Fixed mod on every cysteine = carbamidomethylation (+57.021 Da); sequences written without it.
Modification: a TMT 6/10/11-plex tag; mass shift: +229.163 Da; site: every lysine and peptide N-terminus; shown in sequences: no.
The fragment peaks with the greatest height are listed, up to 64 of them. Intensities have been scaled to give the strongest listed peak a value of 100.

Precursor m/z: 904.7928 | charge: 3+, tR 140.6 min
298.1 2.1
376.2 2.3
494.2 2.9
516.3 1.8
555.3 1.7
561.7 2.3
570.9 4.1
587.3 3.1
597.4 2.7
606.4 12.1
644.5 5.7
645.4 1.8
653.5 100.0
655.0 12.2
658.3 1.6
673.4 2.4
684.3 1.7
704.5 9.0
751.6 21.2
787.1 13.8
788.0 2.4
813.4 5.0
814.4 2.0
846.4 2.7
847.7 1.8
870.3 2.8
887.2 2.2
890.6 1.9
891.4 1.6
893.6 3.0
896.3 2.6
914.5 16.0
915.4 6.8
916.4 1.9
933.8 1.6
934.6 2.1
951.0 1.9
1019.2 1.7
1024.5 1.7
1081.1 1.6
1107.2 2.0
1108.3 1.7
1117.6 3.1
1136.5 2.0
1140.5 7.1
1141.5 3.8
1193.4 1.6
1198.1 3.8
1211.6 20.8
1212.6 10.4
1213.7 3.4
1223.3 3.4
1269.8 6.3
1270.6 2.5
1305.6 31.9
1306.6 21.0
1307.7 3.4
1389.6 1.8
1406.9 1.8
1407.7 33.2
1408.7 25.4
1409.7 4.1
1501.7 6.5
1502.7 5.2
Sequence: DPLEETPEAPVPTNM(+15.99)STAADLLR - confident
Theoretical neutral mass: 2711.3527 Da
Precursor mass error: +1.4 ppm
Explained intensity: 80%
Protein match: Tensin-2 (TNS2, Q63HR2)
Location: 1249-1271
Taxon: Homo sapiens
Residues the ladder does not order: D1-L3, P7-E8, P12-M15, S16-A18, D20-L22
Annotation: 516.3 = y4, 555.3 = b3, 587.3 = y5, 606.4 = b9^2, 653.5 = y12^2, 655.0 = b10^2, 684.3 = b4, 704.5 = b11^2, 751.6 = y14^2, 787.1 = y15^2, 813.4 = b5, 814.4 = b5 13C, 846.4 = y8, 914.5 = b6, 915.4 = b6 13C, 1140.5 = b8, 1141.5 = b8 13C, 1211.6 = b9, 1212.6 = b9 13C, 1269.8 = b22^2, 1305.6 = y12, 1306.6 = y12 13C, 1407.7 = b11, 1408.7 = b11 13C, 1501.7 = y14, 1502.7 = y14 13C

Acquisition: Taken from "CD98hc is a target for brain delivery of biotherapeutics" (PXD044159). The biological source of the sample is Homo sapiens. Cleaved with trypsin. Precursors were fragmented using CID; instrument: Orbitrap Fusion. The fragment scans are low resolution (about ±0.5 m/z).